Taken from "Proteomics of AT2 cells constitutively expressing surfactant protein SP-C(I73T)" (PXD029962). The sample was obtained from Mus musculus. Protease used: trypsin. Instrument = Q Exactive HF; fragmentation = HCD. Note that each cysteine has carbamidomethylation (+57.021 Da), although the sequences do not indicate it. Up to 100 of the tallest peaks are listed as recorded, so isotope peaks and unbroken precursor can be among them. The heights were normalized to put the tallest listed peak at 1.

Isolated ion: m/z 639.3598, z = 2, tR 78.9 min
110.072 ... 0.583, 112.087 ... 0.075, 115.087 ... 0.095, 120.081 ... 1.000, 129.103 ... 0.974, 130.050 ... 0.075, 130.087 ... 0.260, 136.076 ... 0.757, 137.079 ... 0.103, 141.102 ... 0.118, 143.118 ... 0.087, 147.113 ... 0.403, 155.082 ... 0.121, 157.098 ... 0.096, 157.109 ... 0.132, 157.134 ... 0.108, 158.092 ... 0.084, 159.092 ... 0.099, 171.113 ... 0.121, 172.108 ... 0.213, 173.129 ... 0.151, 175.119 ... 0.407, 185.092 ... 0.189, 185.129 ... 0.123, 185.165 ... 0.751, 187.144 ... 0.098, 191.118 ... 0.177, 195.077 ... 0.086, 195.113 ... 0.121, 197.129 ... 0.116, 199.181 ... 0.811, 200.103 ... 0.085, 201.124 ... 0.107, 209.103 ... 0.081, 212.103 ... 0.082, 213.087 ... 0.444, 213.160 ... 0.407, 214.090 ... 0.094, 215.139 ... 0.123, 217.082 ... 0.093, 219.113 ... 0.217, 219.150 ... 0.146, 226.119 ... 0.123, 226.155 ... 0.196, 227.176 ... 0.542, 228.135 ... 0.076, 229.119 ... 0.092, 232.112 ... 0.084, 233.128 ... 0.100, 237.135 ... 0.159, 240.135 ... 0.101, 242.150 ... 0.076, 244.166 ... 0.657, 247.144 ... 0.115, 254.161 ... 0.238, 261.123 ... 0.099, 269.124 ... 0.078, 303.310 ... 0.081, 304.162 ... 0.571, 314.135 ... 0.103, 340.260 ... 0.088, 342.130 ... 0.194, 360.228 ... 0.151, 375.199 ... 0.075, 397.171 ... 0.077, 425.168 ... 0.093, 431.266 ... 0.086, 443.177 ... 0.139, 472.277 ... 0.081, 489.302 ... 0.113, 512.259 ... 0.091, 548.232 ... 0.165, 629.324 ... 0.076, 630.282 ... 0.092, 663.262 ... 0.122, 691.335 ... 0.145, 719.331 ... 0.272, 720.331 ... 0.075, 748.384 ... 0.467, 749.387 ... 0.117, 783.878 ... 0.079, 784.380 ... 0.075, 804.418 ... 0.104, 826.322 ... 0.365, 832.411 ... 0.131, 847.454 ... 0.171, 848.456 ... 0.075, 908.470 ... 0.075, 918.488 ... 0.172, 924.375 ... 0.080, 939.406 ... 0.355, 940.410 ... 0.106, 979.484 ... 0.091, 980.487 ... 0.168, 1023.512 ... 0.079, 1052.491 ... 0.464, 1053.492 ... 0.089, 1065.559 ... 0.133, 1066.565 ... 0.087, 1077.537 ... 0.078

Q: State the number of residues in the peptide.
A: Peptide length = 12 residues.

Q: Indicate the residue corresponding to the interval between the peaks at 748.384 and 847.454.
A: The separation is 99.070, consistent with valine (V) at residue mass 99.068.

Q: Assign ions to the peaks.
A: 120.08 = immonium F, 129.10 = y1-H2O, 130.09 = y1-NH3, 147.11 = y1, 185.17 = a2, 213.16 = b2, 228.14 = internal-AVG, 360.23 = b3, 431.27 = b4, 472.28 = y4-NH3, 489.30 = y4, 748.38 = y7, 749.39 = y7 13C, 847.45 = y8, 848.46 = y8 13C, 918.49 = y9, 1065.56 = y10, 1066.57 = y10 13C

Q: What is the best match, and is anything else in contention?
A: VIFAVGSDQTLK [99%]

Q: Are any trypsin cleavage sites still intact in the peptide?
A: Zero missed sites.

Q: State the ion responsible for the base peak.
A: m/z 120.081 = immonium F; the immonium ion of phenylalanine.

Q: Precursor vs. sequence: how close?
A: Since the calculated m/z is 639.3586, the error works out to +1.8 ppm.